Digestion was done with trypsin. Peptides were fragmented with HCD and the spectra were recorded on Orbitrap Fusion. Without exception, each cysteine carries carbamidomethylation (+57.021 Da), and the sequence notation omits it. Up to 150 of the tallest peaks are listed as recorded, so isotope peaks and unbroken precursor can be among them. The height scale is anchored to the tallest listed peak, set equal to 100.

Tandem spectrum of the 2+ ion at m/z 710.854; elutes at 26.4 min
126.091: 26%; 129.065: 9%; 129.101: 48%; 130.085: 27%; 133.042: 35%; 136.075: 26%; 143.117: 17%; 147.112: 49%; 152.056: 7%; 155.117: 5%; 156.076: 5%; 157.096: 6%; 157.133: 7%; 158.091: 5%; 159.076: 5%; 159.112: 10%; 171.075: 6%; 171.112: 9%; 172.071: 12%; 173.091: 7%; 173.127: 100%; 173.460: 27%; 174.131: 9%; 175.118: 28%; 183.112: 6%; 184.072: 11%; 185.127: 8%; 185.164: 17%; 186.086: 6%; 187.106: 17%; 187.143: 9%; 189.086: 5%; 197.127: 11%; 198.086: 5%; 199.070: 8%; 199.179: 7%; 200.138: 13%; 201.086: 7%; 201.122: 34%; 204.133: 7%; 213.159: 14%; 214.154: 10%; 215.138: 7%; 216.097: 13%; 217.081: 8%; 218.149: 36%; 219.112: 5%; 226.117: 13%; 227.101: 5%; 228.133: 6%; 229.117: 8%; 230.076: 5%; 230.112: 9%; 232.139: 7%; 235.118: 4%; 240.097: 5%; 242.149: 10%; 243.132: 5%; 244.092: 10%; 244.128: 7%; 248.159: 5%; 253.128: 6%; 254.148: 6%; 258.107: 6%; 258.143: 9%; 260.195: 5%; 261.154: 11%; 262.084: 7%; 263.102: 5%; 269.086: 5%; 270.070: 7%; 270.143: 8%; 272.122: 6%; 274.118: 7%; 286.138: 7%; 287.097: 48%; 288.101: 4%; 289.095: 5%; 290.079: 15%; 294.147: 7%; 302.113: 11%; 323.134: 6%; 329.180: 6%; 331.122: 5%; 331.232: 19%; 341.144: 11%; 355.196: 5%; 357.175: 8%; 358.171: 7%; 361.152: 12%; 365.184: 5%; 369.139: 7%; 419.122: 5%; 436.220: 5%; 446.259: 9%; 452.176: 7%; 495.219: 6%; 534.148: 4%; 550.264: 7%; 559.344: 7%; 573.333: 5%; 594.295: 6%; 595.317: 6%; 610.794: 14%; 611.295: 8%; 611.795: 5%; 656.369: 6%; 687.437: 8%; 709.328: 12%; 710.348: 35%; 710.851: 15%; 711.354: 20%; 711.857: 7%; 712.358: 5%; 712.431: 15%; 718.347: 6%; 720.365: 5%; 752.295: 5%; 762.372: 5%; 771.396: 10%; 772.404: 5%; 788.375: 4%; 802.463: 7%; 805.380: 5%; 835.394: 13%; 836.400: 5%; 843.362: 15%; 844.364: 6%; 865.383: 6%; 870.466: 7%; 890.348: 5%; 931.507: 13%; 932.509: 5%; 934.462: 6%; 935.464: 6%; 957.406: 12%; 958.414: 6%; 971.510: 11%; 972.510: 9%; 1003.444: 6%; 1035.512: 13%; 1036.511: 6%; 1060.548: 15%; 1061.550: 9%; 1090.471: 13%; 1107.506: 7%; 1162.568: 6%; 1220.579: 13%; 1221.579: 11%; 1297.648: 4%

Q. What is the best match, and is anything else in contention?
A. SLCEEDKLDLAK, probability 0.99

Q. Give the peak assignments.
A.
  173.127 a2
  147.112 y1
  129.101 y1-H2O
  218.149 y2
  133.042 immonium C(cam)
  201.122 b2
  130.085 y1-NH3
  711.354 parent++ M+1
  331.232 y3
  1060.548 y9
  710.851 parent++
  610.794 y10++
  1220.579 y10
  200.138 y2-H2O
  931.507 y8
  1090.471 b9
  361.152 b3
  1221.579 y10 M+1
  174.131 a2 M+1
  1061.550 y9 M+1
  446.259 y4
  687.437 y6
  611.295 y10++ M+1
  559.344 y5
  802.463 y7
  711.857 parent++ M+2
  183.112 b2-H2O
  712.358 parent++ M+3
  419.122 internal-CEE
  932.509 y8 M+1
  611.795 y10++ M+2
  534.148 internal-CEED

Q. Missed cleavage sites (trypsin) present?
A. 1 missed, following K7.